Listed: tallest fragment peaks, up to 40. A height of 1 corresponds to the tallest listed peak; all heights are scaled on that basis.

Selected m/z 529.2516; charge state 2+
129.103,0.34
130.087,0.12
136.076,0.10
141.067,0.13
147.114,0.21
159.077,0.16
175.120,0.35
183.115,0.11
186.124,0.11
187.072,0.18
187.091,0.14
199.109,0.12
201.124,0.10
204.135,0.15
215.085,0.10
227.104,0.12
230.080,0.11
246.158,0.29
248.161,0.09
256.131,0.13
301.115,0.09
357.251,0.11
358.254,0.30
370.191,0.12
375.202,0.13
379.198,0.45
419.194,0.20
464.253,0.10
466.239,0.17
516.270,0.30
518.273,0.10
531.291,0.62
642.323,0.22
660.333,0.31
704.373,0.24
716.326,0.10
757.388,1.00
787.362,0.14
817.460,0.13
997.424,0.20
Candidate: ADNPEGVEAR (0.99)
Mods: none
Calculated monoisotopic mass: 1056.4836 Da
Mass error: +4.8 ppm
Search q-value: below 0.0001
Assignments:
757.388	y7
531.291	y5
379.198	y7++
175.120	y1
660.333	y6
246.158	y2
642.323	y6-H2O
187.072	b2
159.077	a2
375.202	y3
199.109	PE-CO internal
227.104	PE internal
370.191	y7-H2O++
230.080	DN internal
301.115	b3

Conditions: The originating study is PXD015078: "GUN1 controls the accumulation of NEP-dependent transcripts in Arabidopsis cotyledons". Sample origin: Arabidopsis thaliana. Experimental condition: strain: Col-0; genotype: wild type; material: seedlings (cotyledons); treatment: lincomycin; time: 6 days after sowing; extract: soluble protein fraction. The protein sample was treated with trypsin for digestion. Instrument of acquisition: Q Exactive.